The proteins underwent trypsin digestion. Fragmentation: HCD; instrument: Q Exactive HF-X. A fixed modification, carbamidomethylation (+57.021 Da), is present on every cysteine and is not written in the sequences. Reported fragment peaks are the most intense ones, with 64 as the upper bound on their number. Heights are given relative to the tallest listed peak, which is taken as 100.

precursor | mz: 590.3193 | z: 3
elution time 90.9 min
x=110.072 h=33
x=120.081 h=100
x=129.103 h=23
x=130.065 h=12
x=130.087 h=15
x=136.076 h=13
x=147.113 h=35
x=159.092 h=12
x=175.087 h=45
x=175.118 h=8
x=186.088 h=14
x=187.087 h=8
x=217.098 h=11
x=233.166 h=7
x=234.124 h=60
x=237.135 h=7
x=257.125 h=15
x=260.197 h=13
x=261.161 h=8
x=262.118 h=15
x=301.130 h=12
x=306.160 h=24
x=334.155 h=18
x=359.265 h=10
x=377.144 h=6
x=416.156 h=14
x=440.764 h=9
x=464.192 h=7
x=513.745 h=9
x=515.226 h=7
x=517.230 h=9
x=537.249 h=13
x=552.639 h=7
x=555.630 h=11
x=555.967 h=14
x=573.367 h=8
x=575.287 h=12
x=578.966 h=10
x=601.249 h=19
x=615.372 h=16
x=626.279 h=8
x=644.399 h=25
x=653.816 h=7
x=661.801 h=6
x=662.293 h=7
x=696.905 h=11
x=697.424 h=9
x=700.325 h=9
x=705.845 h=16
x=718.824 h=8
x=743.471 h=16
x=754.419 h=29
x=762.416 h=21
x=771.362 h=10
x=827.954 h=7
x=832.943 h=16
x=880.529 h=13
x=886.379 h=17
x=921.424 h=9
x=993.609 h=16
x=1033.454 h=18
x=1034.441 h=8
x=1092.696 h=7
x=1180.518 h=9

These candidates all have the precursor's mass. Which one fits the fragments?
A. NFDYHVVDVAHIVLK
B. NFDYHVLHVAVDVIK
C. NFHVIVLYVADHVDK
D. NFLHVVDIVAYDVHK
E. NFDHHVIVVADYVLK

(B)

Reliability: confident
Matched peaks: 110.072: imm. H; 120.081: imm. F; 129.103: y1-H2O; 130.087: y1-NH3; 136.076: imm. Y; 147.113: y1; 234.124: a2; 237.135: internal HV; 260.197: y2; 262.118: b2; 301.130: internal YH; 359.265: y3; 377.144: b3; 416.156: internal DYH; 440.764: y8++; 513.745: b8++; 515.226: internal DYHV; 573.367: y5; 615.372: y11++; 644.399: y6; 696.905: y12++; 705.845: b12++; 743.471: y7; 754.419: y13++; 827.954: y14++; 880.529: y8; 993.609: y9
Likely co-fragmented peptide: FWNAAFFDAVHCER, charge 3, m/z 590.60; its peaks: 175.118: y1; 334.155: b2; 464.192: y3; 601.249: y4; 700.325: y5; 771.362: y6; 1033.454: y8; 1180.518: y9